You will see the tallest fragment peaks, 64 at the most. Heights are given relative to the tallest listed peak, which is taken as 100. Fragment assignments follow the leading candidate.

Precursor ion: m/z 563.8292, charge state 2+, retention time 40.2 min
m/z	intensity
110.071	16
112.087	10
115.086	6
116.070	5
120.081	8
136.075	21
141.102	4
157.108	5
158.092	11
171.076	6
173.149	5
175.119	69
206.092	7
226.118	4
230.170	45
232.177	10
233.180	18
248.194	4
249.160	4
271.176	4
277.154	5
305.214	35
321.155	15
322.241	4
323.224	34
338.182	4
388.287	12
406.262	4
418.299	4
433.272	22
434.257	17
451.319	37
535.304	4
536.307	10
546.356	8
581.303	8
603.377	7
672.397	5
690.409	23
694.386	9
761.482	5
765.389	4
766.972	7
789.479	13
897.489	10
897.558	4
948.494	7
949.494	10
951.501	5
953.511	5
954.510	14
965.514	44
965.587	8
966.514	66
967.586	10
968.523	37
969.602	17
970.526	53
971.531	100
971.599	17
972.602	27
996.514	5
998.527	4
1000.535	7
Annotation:
m/z 175.119: y1+ +R
m/z 338.182: y2+ +Y
m/z 581.303: y5+ +GSV
m/z 694.386: y6+ +I
m/z 433.272: b1+ +[TMTpro]-Q
m/z 546.356: b2+ +I
m/z 603.377: b3+ +G
m/z 690.409: b4+ +S
m/z 789.479: b5+ +V
m/z 157.108: y1-H2O+
m/z 158.092: y1-NH3+
m/z 321.155: y2-NH3+
m/z 672.397: b4-H2O+
m/z 761.482: a5+
m/z 112.087: immonium R-NH3
m/z 136.075: immonium Y
m/z 305.214: whole tag
Possible peptides:
  [TMTpro]-QIGSVYR	secure, 98%
Mods: a TMTpro tag on the N-terminus
Error: -2.5 ppm
Bonds covered: 6 of 6
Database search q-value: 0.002
Protein: Histidine-rich glycoprotein (HRG, P04196)
Position in protein: 454-460
Species: Homo sapiens
Observed mass: 1125.644 Da
Residues the ladder does not order: none

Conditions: Sample organism: Homo sapiens. Protease: trypsin. Acquisition details: instrument Orbitrap Exploris 480, fragmentation HCD.